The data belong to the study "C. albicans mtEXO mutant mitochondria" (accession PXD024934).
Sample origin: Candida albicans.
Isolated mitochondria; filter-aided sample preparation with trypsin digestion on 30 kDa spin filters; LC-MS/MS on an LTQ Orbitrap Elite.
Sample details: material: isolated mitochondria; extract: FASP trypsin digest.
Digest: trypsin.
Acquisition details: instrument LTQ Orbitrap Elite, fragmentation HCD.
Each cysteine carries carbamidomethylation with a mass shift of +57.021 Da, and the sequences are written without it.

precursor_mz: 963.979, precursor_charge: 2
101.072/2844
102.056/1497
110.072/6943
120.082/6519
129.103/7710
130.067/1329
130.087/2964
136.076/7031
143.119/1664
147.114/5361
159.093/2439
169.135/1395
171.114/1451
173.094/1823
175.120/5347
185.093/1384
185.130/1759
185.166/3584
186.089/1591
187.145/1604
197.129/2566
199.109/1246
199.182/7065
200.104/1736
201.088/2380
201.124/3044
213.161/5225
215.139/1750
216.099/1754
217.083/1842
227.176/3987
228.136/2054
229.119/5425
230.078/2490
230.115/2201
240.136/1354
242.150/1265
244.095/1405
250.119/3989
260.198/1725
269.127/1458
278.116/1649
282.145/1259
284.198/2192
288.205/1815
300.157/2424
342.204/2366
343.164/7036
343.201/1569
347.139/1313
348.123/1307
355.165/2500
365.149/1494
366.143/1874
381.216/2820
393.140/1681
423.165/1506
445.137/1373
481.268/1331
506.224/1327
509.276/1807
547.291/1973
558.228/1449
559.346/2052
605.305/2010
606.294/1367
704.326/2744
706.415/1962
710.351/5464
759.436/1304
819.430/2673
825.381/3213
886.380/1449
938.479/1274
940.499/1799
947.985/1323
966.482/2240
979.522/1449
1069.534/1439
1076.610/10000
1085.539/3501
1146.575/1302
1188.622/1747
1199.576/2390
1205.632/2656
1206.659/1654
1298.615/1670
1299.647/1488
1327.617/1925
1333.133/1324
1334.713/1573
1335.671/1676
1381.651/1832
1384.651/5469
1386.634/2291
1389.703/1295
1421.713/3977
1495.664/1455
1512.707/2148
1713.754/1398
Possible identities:
1. IDNYSEEPTTAFGEILK 99%
Share of listed intensity explained: 33%
Bonds covered: 9 of 16
Source protein: Nucleolar protein 56 (SIK1, A0A1D8PU46)
Protein positions: 388-404
Stretches of unproven order: I1-D2, S5-E6, P8-A11, G13-I15
What each peak is:
| m/z | ion |
|---|---|
| 102.056 | immonium E |
| 120.082 | immonium F |
| 129.103 | y1-H2O |
| 130.087 | y1-NH3 |
| 136.076 | immonium Y |
| 147.114 | y1 |
| 201.124 | a2 |
| 229.119 | b2 |
| 260.198 | y2 |
| 282.145 | int PTT-H2O |
| 300.157 | int PTT |
| 343.164 | b3 |
| 347.139 | int NYS-H2O |
| 365.149 | int NYS |
| 393.140 | int DNY |
| 481.268 | y9-H2O++ |
| 506.224 | b4 |
| 559.346 | y5 |
| 706.415 | y6 |
| 759.436 | y7-H2O |
| 1076.610 | y10 |
| 1188.622 | y11-NH3 |
| 1205.632 | y11 |
| 1421.713 | y13 |